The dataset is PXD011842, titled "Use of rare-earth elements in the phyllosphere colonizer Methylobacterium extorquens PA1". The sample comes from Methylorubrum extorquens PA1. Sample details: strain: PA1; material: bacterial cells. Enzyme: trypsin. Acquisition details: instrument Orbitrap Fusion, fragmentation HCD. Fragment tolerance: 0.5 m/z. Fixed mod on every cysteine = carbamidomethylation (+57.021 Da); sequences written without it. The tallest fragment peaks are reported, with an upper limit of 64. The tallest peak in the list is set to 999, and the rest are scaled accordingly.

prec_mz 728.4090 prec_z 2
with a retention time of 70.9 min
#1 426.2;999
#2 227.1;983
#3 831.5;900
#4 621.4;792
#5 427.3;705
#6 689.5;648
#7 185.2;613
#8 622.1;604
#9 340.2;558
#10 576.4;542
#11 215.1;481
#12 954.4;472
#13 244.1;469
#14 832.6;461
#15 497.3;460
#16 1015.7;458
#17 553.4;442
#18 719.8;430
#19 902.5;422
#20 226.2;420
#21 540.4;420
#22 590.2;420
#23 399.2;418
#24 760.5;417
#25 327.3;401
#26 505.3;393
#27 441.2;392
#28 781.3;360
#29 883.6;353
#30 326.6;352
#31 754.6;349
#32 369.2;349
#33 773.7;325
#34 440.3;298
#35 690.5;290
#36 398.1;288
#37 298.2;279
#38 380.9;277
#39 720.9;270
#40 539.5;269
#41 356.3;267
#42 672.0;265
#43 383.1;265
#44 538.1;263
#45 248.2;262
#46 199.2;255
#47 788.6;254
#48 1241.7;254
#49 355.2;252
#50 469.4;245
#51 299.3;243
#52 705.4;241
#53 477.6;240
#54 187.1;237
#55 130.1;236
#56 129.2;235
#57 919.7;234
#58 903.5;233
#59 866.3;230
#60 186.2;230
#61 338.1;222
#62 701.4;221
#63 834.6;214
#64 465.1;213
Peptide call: LTPELAAAIAAADTK
Estimated confidence: firm
Modified residues: none
Chemical formula: C64H110N16O22
Precursor mass error: +3.7 ppm
Share of listed intensity explained: 35%
Bond coverage: 10 of 14
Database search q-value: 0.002
Residues whose order the peaks leave open: P3-E4, A11-D13, T14-K15
Labelled peaks:
#1 426.2;999 <?>
#2 227.1;983 <?>
#3 831.5;900 <y9>
#4 621.4;792 <y13^2>
#5 427.3;705 <?>
#6 689.5;648 <y7>
#7 185.2;613 <?>
#8 622.1;604 <?>
#9 340.2;558 <?>
#10 576.4;542 <y6>
#11 215.1;481 <b2>
#12 954.4;472 <?>
#13 244.1;469 <?>
#14 832.6;461 <y9 iso1>
#15 497.3;460 <?>
#16 1015.7;458 <y11>
#17 553.4;442 <?>
#18 719.8;430 <precursor-H2O^2>
#19 902.5;422 <y10>
#20 226.2;420 <?>
#21 540.4;420 <?>
#22 590.2;420 <?>
#23 399.2;418 <?>
#24 760.5;417 <y8>
#25 327.3;401 <?>
#26 505.3;393 <y5>
#27 441.2;392 <b4>
#28 781.3;360 <?>
#29 883.6;353 <?>
#30 326.6;352 <?>
#31 754.6;349 <?>
#32 369.2;349 <?>
#33 773.7;325 <?>
#34 440.3;298 <?>
#35 690.5;290 <y7 iso1>
#36 398.1;288 <?>
#37 298.2;279 <?>
#38 380.9;277 <y8^2>
#39 720.9;270 <?>
#40 539.5;269 <?>
#41 356.3;267 <?>
#42 672.0;265 <y14^2>
#43 383.1;265 <?>
#44 538.1;263 <?>
#45 248.2;262 <y2>
#46 199.2;255 <?>
#47 788.6;254 <?>
#48 1241.7;254 <y13>
#49 355.2;252 <?>
#50 469.4;245 <?>
#51 299.3;243 <?>
#52 705.4;241 <?>
#53 477.6;240 <?>
#54 187.1;237 <a2>
#55 130.1;236 <y1-NH3>
#56 129.2;235 <y1-H2O>
#57 919.7;234 <?>
#58 903.5;233 <y10 iso1>
#59 866.3;230 <?>
#60 186.2;230 <?>
#61 338.1;222 <?>
#62 701.4;221 <?>
#63 834.6;214 <?>
#64 465.1;213 <?>